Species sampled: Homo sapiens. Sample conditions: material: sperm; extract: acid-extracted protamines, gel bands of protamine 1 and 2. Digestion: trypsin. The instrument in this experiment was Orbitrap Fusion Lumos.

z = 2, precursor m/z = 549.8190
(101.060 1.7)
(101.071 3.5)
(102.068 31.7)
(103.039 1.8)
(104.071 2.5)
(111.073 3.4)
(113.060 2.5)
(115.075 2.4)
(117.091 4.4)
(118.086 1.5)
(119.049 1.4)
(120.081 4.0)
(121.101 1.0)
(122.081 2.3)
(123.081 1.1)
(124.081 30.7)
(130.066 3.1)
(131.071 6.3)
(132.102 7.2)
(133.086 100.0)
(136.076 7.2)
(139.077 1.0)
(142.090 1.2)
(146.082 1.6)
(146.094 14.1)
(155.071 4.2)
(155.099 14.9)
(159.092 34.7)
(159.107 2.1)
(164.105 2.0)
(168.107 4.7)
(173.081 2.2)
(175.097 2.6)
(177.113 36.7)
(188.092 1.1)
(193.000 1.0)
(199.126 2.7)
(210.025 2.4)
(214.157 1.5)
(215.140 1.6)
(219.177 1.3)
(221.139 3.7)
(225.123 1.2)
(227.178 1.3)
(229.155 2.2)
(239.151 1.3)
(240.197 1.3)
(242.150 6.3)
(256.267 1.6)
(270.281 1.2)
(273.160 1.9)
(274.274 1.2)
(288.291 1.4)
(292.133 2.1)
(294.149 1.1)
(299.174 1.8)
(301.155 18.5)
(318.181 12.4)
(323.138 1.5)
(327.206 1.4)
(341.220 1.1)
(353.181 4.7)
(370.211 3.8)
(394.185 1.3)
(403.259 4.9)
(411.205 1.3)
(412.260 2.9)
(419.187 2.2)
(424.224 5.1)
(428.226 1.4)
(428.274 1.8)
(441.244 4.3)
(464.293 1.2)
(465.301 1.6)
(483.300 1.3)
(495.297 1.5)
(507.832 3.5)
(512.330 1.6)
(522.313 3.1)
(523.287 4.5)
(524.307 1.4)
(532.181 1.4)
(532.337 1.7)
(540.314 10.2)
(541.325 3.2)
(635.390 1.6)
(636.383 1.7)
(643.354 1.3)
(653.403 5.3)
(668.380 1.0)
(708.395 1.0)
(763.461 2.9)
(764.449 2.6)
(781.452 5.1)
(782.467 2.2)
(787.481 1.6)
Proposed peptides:
1) QLQAVLQWI [99%]
Modifications: none | Chemical formula: C52H83N13O13 | Precursor error: +0.1 ppm | Explained intensity: 23% | Cleavages seen: 7 of 8 | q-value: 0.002 | Protein match: A-kinase anchor protein 4 (AKAP4, Q5JQC9) | Protein positions: 773-781 | Order not shown by the fragments: Q1-L2
Labelled peaks:
132.102: y1
318.181: y2
242.150: b2
370.211: b3
441.244: b4
540.314: b5
653.403: b6
781.452: b7
225.123: b2-NH3
353.181: b3-NH3
424.224: b4-NH3
522.313: b5-H2O
523.287: b5-NH3
635.390: b6-H2O
636.383: b6-NH3
101.071: a1
214.157: a2
299.174: int(QAV)
341.220: int(VLQ)
159.092: W immonium